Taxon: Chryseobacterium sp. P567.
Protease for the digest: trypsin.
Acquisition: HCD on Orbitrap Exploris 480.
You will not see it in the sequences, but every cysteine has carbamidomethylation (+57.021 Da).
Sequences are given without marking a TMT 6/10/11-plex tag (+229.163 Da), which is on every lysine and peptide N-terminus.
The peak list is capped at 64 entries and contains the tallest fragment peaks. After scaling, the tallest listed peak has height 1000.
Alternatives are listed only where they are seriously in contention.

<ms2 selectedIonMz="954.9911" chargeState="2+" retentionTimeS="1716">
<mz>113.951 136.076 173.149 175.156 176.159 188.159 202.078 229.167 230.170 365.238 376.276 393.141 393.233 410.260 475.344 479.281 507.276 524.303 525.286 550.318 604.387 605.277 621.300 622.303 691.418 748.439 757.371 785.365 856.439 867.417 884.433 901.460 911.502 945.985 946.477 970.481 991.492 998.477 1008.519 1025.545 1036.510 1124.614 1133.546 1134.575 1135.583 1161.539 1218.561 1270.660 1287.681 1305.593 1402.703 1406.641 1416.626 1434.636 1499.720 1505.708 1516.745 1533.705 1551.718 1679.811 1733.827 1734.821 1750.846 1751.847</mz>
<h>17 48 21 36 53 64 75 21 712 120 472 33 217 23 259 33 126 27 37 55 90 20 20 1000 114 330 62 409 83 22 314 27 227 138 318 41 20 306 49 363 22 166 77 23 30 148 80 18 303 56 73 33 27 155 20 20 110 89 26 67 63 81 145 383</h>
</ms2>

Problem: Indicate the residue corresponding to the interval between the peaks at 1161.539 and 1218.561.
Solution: Between the peaks lies a gap of 57.022, matching glycine (G), for which the residue mass is 57.021.

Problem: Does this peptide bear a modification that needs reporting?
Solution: Nope.

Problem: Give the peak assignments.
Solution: [(376.276, "y1 +K"), (475.344, "y2 +V"), (604.387, "y3 +E"), (691.418, "y4 +S"), (748.439, "y5 +G"), (911.502, "y6 +Y"), (1025.545, "y7 +N"), (1124.614, "y8 +V"), (1287.681, "y9 +Y"), (1402.703, "y10 +D"), (1516.745, "y11 +N"), (393.233, "b1 +Y"), (507.276, "b2 +N"), (622.303, "b3 +D"), (785.365, "b4 +Y"), (884.433, "b5 +V"), (998.477, "b6 +N"), (1161.539, "b7 +Y"), (1218.561, "b8 +G"), (1305.593, "b9 +S"), (1434.636, "b10 +E"), (1533.705, "b11 +V"), (1008.519, "y7-NH3"), (1270.660, "y9-NH3"), (1499.720, "y11-NH3"), (605.277, "b3-NH3"), (1416.626, "b10-H2O"), (365.238, "a1"), (479.281, "a2"), (757.371, "a4"), (856.439, "a5"), (970.481, "a6"), (1133.546, "a7"), (1406.641, "a10"), (1505.708, "a11"), (945.985, "precursor-H2O^2+"), (946.477, "precursor-NH3^2+"), (393.141, "int. NDY"), (136.076, "imm Y"), (230.170, "intact tag")]

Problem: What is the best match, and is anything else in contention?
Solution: YNDYVNYGSEVK
Probability: 99%
Alternatives: none close